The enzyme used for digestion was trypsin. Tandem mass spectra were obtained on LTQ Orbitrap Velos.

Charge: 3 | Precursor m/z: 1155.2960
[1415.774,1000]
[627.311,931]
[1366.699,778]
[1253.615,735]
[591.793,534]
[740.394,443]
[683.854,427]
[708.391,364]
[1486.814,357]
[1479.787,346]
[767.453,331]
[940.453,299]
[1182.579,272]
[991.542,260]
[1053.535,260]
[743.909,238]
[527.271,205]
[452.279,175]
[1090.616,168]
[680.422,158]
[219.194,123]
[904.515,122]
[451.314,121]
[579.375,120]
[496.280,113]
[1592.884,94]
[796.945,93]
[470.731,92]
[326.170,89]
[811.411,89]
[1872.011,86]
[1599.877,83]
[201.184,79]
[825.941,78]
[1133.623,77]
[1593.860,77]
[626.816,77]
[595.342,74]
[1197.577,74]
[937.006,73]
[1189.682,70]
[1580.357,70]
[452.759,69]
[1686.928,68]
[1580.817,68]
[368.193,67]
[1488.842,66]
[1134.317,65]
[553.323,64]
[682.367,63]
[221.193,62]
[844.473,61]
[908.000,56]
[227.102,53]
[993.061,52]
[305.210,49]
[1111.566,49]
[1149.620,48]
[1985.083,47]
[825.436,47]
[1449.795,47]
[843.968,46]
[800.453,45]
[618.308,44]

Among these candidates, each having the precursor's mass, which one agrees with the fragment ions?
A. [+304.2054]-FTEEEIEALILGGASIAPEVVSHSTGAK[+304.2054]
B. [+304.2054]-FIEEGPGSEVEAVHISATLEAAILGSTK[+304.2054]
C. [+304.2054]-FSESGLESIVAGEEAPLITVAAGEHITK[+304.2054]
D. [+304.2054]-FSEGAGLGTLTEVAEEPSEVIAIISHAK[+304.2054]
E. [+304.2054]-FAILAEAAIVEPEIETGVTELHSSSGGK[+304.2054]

Choose A, [+304.2054]-FTEEEIEALILGGASIAPEVVSHSTGAK[+304.2054].

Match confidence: 0.99
Peaks accounted for: internal PE = 227.102, tag ion = 305.210, internal PEV = 326.170, y1+ = 451.314, b1+ = 452.279, y6++ = 452.759, y7++ = 496.280, b2+ = 553.323, y3+ = 579.375, y9++ = 595.342, y4+ = 680.422, b3+ = 682.367, y11++ = 708.391, y12++ = 743.909, y5+ = 767.453, y13++ = 800.453, b4+ = 811.411, y14++ = 843.968, y14++ isotope = 844.473, y6+ = 904.515, y16++ = 908.000, b5+ = 940.453, y7+ = 991.542, b6+ = 1053.535, y8+ = 1090.616, prec-NH3+++ = 1149.620, b7+ = 1182.579, y9+ = 1189.682, b8+ = 1253.615, b9+ = 1366.699, y11+ = 1415.774, b10+ = 1479.787, y12+ = 1486.814, b11+ = 1592.884, y14+ = 1686.928, y17+ = 1872.011, y18+ = 1985.083